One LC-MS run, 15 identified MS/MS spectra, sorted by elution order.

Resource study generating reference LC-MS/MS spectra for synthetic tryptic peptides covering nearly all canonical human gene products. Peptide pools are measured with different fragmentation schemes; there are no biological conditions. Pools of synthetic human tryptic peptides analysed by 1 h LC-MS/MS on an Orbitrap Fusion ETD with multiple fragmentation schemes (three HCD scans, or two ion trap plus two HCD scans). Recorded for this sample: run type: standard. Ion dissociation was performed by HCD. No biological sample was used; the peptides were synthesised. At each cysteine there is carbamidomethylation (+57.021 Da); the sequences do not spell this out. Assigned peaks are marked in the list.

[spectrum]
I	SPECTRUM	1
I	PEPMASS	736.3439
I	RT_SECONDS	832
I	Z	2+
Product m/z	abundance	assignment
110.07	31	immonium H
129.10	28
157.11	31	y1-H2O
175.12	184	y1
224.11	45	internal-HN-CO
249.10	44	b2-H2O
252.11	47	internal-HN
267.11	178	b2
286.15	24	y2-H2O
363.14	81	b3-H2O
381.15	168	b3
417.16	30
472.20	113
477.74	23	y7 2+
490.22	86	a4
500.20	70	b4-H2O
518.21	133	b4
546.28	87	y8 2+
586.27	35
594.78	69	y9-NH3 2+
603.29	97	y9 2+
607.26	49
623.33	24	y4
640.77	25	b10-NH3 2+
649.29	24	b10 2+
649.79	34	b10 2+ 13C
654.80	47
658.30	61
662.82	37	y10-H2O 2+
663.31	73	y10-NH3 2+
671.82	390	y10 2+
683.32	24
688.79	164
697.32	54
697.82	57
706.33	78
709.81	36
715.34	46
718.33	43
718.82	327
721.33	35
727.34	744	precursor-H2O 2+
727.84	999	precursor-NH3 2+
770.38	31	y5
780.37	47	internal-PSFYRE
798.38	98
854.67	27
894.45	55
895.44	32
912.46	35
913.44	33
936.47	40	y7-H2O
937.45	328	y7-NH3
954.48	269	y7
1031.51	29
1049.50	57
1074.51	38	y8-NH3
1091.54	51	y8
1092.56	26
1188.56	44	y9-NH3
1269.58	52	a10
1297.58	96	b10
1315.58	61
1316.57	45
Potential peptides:
* EHNHPSFYRER	99%
Theoretical neutral mass: 1470.6753 Da

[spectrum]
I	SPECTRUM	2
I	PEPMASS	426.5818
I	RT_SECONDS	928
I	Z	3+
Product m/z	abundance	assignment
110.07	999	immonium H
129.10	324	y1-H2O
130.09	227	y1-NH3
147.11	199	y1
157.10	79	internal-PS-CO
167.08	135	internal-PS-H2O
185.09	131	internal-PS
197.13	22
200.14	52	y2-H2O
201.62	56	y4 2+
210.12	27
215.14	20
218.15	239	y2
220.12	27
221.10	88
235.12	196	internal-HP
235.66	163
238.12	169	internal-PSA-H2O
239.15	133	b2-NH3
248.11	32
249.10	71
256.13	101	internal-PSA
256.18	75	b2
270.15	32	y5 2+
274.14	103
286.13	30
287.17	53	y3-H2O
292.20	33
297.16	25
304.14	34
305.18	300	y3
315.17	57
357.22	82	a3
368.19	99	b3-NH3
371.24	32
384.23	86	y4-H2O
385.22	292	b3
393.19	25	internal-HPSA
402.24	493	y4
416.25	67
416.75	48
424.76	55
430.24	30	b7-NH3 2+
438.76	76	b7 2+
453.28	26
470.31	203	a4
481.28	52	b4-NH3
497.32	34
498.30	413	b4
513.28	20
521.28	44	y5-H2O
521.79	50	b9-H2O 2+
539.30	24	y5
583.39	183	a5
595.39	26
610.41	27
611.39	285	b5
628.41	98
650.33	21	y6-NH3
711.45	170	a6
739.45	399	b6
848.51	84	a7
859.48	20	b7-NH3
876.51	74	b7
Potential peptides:
* VREIIQHPSAK	99%
Theoretical neutral mass: 1276.7252 Da

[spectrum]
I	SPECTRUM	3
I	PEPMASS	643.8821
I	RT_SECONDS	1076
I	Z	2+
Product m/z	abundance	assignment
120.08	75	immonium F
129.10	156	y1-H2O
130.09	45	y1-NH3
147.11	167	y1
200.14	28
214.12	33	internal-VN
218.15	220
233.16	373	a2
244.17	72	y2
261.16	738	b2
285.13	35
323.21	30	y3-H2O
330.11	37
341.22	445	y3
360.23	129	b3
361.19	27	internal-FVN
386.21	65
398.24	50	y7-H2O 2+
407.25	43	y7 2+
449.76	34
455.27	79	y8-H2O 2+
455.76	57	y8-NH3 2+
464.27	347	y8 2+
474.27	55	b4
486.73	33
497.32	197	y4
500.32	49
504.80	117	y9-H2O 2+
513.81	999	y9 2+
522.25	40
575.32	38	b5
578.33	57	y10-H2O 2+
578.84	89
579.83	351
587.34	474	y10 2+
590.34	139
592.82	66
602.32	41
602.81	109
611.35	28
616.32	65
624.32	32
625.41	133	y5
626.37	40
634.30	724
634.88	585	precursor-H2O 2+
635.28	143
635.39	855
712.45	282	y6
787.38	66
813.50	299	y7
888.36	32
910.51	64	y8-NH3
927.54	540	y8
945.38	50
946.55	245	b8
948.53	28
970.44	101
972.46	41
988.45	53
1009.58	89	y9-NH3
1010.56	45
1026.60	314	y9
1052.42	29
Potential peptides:
* LFVNTSKRPPK	99%
Theoretical neutral mass: 1285.7507 Da

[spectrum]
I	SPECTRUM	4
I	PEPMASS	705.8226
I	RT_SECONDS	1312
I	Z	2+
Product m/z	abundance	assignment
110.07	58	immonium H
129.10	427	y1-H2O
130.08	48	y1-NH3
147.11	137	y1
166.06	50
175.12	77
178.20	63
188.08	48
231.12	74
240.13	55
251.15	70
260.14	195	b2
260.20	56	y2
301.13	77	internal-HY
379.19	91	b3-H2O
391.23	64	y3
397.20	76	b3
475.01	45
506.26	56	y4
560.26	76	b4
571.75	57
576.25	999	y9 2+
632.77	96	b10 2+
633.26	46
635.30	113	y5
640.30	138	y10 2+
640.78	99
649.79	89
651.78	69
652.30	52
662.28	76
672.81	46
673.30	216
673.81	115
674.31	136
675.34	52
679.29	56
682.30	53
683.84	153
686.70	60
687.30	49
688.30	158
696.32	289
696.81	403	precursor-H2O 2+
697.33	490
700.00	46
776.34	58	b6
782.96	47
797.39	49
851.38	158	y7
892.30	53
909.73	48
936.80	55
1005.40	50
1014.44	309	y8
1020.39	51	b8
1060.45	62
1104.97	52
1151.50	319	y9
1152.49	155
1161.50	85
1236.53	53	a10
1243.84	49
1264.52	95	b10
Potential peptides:
* MKHYTDEDMLK	99%
Theoretical neutral mass: 1409.6319 Da

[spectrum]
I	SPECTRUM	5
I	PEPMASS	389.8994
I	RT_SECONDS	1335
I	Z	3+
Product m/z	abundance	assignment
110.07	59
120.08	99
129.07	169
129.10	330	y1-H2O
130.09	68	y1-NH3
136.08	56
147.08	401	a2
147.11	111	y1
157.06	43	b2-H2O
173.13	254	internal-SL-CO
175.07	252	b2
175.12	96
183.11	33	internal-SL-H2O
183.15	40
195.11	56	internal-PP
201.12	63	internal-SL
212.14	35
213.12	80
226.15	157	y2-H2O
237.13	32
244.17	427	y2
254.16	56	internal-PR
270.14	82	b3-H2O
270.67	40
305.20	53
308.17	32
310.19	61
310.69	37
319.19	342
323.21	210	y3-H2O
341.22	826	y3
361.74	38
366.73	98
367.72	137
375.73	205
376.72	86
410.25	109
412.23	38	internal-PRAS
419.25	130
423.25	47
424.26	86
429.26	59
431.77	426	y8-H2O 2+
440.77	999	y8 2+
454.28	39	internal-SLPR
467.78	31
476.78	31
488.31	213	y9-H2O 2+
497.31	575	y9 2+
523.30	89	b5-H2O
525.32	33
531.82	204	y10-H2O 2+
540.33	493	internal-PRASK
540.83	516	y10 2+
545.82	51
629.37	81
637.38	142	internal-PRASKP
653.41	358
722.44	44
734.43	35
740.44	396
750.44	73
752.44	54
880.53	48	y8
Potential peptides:
* SSLPRASKPPK	98%
Theoretical neutral mass: 1166.6772 Da

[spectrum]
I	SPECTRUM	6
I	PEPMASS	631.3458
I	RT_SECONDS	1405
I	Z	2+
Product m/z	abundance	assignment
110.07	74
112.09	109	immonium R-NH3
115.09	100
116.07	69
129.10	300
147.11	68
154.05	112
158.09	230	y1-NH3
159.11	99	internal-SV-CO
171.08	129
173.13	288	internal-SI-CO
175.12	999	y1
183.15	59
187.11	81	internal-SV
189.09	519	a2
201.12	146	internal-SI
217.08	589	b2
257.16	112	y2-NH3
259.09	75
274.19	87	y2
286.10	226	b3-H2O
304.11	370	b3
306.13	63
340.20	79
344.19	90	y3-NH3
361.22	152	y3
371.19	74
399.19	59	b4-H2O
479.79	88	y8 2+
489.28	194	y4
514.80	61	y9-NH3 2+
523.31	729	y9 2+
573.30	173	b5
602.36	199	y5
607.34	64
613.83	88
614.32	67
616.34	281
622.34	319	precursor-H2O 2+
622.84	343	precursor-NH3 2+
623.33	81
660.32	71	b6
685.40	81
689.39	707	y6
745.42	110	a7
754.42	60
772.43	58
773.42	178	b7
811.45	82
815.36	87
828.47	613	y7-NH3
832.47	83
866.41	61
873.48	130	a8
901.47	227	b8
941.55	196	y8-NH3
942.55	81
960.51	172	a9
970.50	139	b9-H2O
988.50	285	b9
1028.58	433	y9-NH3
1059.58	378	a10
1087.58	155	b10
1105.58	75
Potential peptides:
* SESIRSLQSVR	99%
Theoretical neutral mass: 1260.6786 Da

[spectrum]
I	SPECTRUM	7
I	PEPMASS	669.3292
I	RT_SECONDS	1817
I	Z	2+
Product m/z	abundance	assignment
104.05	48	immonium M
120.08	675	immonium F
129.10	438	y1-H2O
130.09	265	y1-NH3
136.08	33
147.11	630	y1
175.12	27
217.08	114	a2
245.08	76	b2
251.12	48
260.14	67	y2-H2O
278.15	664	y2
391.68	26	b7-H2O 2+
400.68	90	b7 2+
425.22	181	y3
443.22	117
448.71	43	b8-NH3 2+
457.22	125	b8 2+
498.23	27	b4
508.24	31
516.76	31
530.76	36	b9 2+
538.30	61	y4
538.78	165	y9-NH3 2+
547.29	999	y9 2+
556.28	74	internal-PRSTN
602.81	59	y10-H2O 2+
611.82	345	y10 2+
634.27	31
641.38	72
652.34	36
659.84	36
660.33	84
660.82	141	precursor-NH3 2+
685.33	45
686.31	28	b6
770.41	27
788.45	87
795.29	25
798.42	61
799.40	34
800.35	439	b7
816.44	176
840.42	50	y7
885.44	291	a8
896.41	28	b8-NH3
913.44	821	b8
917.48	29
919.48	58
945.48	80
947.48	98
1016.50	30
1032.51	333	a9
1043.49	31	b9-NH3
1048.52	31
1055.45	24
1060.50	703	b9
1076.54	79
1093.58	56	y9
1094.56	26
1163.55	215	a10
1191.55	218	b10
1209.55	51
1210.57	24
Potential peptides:
* DEPRSTNLFMK	99%
Theoretical neutral mass: 1336.6445 Da

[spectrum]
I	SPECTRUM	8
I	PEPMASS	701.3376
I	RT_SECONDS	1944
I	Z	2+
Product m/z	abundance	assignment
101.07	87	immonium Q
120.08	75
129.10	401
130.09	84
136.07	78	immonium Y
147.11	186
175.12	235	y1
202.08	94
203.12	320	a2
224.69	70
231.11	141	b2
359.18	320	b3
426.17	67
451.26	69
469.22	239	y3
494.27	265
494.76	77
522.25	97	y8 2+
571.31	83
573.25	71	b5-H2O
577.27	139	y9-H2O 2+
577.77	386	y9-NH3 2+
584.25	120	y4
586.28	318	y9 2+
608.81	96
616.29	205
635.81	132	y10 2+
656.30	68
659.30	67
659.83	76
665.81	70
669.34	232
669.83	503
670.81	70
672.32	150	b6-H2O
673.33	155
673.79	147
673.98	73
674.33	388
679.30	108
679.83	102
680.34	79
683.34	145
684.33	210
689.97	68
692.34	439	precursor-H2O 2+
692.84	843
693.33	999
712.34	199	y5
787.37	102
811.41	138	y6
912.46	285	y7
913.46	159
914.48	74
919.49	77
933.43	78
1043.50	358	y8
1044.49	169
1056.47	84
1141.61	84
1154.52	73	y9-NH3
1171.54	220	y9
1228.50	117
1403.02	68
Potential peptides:
* MVQMTVKDYMR	99%
Theoretical neutral mass: 1400.6614 Da

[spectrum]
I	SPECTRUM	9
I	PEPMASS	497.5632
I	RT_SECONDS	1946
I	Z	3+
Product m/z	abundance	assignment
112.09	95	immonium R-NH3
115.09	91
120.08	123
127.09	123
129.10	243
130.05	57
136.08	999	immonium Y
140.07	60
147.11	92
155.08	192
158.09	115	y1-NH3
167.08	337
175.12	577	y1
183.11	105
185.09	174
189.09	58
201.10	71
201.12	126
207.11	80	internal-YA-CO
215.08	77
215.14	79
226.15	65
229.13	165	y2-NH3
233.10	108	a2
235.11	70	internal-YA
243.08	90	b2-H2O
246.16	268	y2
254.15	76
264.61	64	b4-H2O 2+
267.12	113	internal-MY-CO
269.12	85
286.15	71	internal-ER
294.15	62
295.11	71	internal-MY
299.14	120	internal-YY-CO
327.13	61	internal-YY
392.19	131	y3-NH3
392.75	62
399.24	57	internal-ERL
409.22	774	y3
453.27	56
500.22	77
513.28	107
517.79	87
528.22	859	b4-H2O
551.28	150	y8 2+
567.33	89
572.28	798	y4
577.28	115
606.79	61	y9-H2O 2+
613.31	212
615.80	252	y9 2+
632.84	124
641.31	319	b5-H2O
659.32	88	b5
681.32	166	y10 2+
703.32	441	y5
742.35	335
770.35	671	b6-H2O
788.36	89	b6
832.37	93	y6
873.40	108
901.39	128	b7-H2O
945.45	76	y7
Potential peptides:
* EMERLEMYYAR	99%
Theoretical neutral mass: 1489.6694 Da

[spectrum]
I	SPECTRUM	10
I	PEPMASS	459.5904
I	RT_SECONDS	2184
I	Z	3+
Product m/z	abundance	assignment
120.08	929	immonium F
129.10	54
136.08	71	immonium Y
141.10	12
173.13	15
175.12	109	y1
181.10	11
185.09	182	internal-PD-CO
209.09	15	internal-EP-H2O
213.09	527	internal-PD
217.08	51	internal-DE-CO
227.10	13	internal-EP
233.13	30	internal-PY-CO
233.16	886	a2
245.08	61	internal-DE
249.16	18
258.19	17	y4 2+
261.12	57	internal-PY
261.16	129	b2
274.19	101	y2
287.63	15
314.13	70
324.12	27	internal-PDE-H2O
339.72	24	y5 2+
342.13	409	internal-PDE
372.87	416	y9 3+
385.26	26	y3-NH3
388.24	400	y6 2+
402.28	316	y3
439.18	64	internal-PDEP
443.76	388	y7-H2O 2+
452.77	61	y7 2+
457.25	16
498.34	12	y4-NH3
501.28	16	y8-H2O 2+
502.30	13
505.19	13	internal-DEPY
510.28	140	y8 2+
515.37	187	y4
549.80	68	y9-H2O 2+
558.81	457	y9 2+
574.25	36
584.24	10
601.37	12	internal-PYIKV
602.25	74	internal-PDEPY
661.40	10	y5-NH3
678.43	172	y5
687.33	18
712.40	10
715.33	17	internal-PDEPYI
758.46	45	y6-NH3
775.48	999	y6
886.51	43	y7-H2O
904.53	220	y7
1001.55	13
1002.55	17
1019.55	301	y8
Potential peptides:
* FLPDEPYIKVR	99%
Theoretical neutral mass: 1375.7500 Da

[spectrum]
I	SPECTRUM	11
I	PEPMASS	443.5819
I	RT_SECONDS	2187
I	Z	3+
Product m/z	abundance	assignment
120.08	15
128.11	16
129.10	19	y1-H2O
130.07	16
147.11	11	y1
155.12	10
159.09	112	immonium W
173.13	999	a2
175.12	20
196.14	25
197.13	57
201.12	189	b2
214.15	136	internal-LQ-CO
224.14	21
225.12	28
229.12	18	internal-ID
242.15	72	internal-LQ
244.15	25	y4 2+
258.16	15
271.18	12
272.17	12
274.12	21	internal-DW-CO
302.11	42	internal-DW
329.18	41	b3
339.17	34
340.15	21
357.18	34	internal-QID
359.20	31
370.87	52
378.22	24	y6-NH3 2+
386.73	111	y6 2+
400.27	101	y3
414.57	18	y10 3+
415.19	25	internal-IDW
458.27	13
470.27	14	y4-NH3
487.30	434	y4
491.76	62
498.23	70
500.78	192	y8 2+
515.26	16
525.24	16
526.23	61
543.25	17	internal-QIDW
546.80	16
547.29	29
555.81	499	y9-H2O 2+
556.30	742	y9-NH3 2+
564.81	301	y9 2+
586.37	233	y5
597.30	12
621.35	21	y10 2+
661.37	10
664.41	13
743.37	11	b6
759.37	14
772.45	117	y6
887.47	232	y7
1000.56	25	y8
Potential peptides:
* SLQIDWVSPRK	99%
Theoretical neutral mass: 1327.7248 Da

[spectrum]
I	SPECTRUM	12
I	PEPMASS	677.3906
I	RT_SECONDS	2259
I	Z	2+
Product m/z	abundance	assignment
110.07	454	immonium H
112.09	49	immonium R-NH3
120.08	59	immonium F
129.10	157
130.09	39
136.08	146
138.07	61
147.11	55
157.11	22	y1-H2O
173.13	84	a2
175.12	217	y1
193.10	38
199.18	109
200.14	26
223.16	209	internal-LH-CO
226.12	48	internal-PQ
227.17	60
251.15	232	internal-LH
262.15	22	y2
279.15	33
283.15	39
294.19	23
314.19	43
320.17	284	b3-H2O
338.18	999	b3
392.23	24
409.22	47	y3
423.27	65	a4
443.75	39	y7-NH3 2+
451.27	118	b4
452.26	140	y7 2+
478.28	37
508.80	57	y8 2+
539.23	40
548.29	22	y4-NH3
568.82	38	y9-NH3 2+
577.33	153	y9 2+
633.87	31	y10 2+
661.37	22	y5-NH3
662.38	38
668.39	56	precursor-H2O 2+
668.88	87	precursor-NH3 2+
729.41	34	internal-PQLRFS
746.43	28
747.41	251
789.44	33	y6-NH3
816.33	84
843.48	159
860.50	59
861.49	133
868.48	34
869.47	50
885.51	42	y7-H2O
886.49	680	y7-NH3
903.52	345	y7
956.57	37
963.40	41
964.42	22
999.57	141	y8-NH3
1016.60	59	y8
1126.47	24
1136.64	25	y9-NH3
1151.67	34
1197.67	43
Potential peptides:
* SLHLPQLRFSR	99%
Theoretical neutral mass: 1352.7677 Da

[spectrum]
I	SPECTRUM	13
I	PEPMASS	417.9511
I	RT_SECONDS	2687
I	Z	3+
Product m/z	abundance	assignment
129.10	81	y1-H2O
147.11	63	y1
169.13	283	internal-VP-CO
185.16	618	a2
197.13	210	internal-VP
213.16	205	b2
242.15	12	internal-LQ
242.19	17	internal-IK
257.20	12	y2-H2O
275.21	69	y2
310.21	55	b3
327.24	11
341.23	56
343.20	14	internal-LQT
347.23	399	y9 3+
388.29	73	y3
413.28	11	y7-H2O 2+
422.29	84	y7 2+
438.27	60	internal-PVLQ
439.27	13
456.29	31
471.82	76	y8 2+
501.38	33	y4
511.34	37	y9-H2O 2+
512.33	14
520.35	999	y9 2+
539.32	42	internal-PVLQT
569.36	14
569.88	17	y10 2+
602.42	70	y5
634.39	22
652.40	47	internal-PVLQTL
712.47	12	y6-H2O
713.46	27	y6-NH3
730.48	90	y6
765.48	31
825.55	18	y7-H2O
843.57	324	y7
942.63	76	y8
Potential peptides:
* LVPVLQTLIKK	99%
Theoretical neutral mass: 1250.8326 Da

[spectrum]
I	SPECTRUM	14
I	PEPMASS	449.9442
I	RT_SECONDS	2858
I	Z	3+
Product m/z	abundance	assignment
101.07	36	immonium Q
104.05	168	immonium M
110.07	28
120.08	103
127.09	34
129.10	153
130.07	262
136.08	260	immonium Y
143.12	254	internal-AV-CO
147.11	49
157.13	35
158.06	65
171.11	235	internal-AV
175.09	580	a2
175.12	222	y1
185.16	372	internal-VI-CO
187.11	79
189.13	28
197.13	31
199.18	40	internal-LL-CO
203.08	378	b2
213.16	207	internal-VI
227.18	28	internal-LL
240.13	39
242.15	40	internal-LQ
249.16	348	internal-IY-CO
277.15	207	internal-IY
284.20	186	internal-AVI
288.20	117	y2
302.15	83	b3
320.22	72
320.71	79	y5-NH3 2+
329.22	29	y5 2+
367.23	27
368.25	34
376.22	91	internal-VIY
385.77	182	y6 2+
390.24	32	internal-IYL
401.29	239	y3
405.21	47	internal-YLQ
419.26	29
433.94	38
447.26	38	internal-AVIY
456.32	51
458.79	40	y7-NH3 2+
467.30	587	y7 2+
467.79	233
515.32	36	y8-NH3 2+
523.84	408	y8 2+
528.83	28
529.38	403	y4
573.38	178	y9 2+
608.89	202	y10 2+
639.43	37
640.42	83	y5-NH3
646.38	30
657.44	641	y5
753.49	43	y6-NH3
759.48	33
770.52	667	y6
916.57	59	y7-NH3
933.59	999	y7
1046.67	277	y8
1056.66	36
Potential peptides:
* MAVIYLQKLLR	99%
Theoretical neutral mass: 1346.8108 Da

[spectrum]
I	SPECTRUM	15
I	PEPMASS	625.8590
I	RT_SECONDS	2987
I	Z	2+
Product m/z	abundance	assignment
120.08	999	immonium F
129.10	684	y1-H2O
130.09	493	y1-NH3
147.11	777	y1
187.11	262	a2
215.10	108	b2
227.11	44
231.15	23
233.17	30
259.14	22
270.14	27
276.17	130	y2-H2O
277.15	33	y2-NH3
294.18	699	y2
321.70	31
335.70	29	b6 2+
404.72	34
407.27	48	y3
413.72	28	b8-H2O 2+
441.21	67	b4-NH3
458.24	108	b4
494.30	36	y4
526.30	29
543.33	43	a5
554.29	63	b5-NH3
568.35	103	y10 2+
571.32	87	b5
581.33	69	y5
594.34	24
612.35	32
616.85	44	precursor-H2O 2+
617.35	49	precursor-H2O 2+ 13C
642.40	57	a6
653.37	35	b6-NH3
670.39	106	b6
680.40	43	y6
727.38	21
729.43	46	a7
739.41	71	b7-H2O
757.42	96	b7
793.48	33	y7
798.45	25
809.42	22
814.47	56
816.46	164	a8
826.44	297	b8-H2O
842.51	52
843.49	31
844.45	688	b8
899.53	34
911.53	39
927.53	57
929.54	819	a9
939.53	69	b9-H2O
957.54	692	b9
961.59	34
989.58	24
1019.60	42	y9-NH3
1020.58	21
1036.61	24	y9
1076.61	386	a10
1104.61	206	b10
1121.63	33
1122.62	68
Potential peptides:
* DVSRIVSSLFK	99%
Theoretical neutral mass: 1249.7030 Da